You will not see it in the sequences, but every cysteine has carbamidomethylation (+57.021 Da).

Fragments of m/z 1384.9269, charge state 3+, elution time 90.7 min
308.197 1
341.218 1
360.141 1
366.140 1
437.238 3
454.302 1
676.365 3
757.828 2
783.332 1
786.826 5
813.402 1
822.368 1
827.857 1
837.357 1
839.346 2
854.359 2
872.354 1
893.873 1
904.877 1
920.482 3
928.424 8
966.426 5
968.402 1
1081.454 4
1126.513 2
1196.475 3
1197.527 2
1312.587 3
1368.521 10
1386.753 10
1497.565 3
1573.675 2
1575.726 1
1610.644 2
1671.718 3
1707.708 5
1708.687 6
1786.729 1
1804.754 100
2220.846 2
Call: LGLGIDEDDPTADDSSAAVTEEM[+15.9949]PPLEGDDDTSRMEEVD - 0.90
Calculated mass: 4151.7318 Da
Error: +6.5 ppm
Share of listed intensity explained: 76%
Bonds covered: 14 of 38
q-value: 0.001
Explained peaks:
308.197 → internal-PPL
341.218 → b4
360.141 → internal-TEE
437.238 → internal-PPLE
454.302 → b5
813.402 → b8
854.359 → y15++
893.873 → y16-H2O++
928.424 → b9
966.426 → y8
1081.454 → y9
1126.513 → b11
1196.475 → y10
1312.587 → b13
1368.521 → y12
1497.565 → y13
1610.644 → y14
1707.708 → y15
1786.729 → y16-H2O
1804.754 → y16

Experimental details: Sample: Ovis aries. Conditions of this sample: material: primary lymphatic muscle cells (cultured); medium: DMEM high glucose with 10% fetal bovine serum; pooling: cells pooled from three sheep by leg of origin. Enzyme used for proteolysis: trypsin. MS used: Q Exactive.